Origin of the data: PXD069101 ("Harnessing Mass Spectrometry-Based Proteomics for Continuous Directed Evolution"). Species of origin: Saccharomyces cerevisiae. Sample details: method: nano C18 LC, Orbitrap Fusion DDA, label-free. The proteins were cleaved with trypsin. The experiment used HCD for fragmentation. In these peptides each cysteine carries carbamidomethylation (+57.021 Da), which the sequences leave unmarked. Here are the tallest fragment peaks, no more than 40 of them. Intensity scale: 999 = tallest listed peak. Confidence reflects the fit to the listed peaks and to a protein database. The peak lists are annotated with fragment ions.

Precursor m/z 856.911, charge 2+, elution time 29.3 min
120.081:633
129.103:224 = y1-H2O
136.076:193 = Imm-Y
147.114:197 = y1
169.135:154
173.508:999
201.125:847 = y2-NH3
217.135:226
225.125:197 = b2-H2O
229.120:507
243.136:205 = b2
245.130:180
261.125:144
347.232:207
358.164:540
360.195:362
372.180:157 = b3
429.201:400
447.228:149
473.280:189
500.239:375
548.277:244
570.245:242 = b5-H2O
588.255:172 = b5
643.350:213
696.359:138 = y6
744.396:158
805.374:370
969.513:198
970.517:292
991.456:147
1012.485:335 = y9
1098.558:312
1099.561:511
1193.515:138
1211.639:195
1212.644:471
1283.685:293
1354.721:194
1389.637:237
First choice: (+42.01)-SLEDTLANMSLYDAK (90%)
PTMs: acetylation on the N-terminus | Molecular formula: C73H117N17O28S | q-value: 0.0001 | Source protein: Epsin-3 (ENT3, P47160) | Residues whose order the peaks leave open: S1-L2, D4-T5, A7-M9, S10-A14
Probably co-isolated: DIEAALETYNLMSLK/2 at m/z 855.94, with 229.120: b2, 347.232: y3, 358.164: b3, 429.201: b4, 500.239: b5, 969.513: y8, 1098.558: y9, 1211.639: y10